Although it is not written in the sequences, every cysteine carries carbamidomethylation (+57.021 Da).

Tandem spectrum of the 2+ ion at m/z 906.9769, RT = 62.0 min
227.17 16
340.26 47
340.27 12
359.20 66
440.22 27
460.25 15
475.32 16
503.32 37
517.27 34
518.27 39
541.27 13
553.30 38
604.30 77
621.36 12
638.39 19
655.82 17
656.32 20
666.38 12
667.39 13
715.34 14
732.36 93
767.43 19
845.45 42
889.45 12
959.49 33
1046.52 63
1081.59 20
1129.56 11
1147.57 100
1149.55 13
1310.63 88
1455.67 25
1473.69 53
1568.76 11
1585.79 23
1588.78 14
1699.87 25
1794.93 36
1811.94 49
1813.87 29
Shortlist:
* LLIYYATSRNTGTPSR	near certain
Modified residues: none
Explained intensity: 62%
Residues whose order the peaks leave open: A6-R9, N10-T11, P14-R16
Fragment assignments:
ion	m/z
y3 +PSR	359.20
y4 +T	460.25
y5 +G	517.27
y7 +NT	732.36
y11	1147.57
y12 +Y	1310.63
y12++	655.82
y13 +Y	1473.69
y15 +LI	1699.87
b2 +LL	227.17
b3 +I	340.26
b4 +Y	503.32
b5 +Y	666.38
b9	1081.59
y7-NH3	715.34
y11-H2O	1129.56
y13-H2O	1455.67
y14-H2O	1568.76
a4	475.32
a5	638.39
int IYY	440.22
int LIYY	553.30
y12++ isotope	656.32

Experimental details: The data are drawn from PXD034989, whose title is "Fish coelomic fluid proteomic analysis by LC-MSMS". Protein cleavage by trypsin. Instrument of acquisition: timsTOF Pro.